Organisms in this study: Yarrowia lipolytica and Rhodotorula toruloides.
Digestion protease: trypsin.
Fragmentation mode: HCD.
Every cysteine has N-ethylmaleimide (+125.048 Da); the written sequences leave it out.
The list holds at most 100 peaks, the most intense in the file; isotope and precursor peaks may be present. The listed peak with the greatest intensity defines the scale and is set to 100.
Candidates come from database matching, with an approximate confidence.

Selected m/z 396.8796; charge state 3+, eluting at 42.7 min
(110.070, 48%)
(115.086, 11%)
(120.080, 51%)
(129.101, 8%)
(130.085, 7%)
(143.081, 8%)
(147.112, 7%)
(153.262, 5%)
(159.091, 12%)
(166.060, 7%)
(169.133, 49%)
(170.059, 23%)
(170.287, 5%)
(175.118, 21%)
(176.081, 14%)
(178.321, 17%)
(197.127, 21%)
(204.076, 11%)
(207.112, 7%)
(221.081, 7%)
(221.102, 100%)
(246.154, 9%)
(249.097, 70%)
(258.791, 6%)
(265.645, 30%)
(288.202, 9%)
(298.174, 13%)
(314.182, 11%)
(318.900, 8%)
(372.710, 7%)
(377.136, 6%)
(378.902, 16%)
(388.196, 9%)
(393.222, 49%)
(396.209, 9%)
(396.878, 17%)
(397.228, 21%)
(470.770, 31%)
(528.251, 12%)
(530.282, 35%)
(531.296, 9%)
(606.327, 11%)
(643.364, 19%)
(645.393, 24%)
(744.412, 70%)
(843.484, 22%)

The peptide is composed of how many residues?
10 residues.

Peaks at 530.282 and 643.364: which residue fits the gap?
The spacing comes out at 113.082. That corresponds to leucine or isoleucine (L/I), residue mass 113.084.

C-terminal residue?
The residue is arginine (R).

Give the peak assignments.
y(1) +R = 175.12 | y(2) +A = 246.15 | y(3) +F = 393.22 | y(4) +H = 530.28 | y(4)++ = 265.65 | y(5) +L = 643.36 | y(6) +T = 744.41 | y(6)++ = 372.71 | y(7) +V = 843.48 | y(8)++ +P = 470.77 | y(8)+++ = 314.18 | b(2) +[-17.0265]-QH = 249.10 | b(5)-H2O = 528.25 | a(2) = 221.10 | p+++ = 396.88 | internal PV-CO = 169.13 | internal PV = 197.13 | internal PVT = 298.17 | Imm-H = 110.07 | Imm-F = 120.08

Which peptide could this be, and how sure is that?
1) [-17.0265]-QHPVTLHFAR (confidence 99%)